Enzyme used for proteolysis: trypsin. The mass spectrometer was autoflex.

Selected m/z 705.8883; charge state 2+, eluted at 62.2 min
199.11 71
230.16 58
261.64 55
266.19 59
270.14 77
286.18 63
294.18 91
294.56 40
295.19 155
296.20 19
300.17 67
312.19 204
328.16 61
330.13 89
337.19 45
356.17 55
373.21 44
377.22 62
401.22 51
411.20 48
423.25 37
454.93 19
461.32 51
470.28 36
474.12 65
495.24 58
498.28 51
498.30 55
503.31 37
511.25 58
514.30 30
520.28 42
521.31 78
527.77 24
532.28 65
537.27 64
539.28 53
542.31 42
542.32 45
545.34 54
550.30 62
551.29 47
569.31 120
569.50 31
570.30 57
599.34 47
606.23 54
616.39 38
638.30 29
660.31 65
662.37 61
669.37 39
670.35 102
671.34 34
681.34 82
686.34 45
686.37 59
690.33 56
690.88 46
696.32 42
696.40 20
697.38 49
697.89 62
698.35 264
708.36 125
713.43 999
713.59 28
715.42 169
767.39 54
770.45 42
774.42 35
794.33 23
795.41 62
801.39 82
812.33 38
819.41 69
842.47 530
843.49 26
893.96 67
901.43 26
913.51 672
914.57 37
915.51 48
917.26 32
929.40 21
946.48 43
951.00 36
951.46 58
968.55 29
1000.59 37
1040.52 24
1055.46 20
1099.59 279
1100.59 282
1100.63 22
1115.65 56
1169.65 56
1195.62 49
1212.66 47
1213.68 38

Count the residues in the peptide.
Peptide length = 13 residues.

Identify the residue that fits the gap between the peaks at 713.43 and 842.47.
The separation is 129.04, consistent with glutamate (E) at residue mass 129.04.

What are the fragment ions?
545.34 is y(5), 713.43 is y(7), 842.47 is y(8), 913.51 is y(9), 1099.59 is y(10), 550.30 is y(10)^2, 1212.66 is y(11), 199.11 is b(2), 312.19 is b(3), 498.28 is b(4), 569.31 is b(5), 698.35 is b(6), 795.41 is b(7), 599.34 is y(6)-17, 696.40 is y(7)-17, 1195.62 is y(11)-17, 294.18 is b(3)-18, 551.29 is b(5)-18, 470.28 is a(4), 670.35 is a(6), 697.38 is parent-17^2, 300.17 is internal LW, 401.22 is internal TLW, 1100.59 is y(10) iso1

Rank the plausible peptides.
{"PTLWAEPASVIAR": "99%"}